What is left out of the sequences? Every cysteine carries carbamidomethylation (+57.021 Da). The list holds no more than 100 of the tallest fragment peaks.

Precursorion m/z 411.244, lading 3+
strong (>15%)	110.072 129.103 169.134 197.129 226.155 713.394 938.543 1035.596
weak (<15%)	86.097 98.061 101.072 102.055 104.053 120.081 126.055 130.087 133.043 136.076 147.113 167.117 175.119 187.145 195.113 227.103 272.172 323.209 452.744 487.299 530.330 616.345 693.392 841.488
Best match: PVPPKPESKPR
Posterior probability: 99%
Mods: none
Share of listed intensity explained: 75%
Backbone bonds with an ion: 8 of 10
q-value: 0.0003
Protein's organism: Mus musculus
Residues the ladder does not order: P1-V2, S8-K9
Matched peaks: 102.055 = imm E | 167.117 = internal PP-CO | 169.134 = a2 | 175.119 = y1 | 195.113 = internal PP | 197.129 = b2 | 226.155 = internal PK | 227.103 = internal PE | 272.172 = y2 | 323.209 = internal PPK | 487.299 = y4 | 616.345 = y5 | 713.394 = y6 | 841.488 = y7 | 938.543 = y8 | 1035.596 = y9

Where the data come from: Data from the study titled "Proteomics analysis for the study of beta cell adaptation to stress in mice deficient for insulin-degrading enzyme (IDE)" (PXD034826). The sample originates from Mus musculus. Peptides were generated by digestion with trypsin. Data were collected on timsTOF. Fragments with a clear isotope pattern were recalculated as singly charged ions.